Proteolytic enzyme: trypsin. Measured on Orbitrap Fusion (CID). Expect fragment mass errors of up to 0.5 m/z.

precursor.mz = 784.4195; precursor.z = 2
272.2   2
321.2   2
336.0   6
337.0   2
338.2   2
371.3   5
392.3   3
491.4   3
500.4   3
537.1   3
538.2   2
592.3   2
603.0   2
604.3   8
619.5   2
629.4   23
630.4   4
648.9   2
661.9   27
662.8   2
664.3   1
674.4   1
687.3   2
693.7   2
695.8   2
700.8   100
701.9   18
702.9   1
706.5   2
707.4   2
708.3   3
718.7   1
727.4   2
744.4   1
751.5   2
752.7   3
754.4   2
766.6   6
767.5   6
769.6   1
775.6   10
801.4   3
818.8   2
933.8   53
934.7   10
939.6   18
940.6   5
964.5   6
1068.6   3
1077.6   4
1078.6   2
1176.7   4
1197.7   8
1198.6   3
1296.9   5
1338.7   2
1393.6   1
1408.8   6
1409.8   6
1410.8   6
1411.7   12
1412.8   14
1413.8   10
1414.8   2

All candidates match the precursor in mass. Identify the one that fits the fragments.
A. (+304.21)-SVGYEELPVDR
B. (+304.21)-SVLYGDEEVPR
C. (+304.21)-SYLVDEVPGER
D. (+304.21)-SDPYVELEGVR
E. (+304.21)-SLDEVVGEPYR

B = (+304.21)-SVLYGDEEVPR.

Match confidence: secure, 99%
Interpreted peaks: 272.2 [y2]; 371.3 [y3]; 500.4 [y4]; 629.4 [y5]; 801.4 [y7]; 964.5 [y8]; 1077.6 [y9]; 1176.7 [y10]; 392.3 [b1]; 491.4 [b2]; 767.5 [b4]; 939.6 [b6]; 1068.6 [b7]; 1197.7 [b8]; 1296.9 [b9]; 775.6 [precursor-H2O 2+]; 630.4 [y5 M+1]; 940.6 [b6 M+1]; 1078.6 [y9 M+1]; 1198.6 [b8 M+1]